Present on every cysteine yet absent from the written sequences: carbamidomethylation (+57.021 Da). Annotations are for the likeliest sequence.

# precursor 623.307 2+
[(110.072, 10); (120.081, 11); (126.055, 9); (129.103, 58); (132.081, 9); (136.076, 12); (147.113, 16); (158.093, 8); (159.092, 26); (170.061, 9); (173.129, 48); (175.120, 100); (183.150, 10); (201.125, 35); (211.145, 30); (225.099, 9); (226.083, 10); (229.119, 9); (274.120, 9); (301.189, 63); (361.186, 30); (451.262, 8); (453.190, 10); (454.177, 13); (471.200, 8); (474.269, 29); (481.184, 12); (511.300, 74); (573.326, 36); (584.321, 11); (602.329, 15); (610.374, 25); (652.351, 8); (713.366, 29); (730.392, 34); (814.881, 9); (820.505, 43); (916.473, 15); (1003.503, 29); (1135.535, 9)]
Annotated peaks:
175.120	y1
730.392	y6
361.186	y3
713.366	y6-NH3
1003.503	y8
474.269	y4
159.092	immonium W
602.329	y5
916.473	y7
584.321	y5-H2O
226.083	b2-NH3
225.099	b2-H2O
158.093	y1-NH3
Sequence: QNSWQQLADR, 99%
Formula: C52H80N18O18; Intensity explained: 37%; Observed mass: 1244.599 Da; Residues the ladder does not order: Q1-N2, A8-D9

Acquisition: Source organism: Homo sapiens. The peptide ions were fragmented by HCD.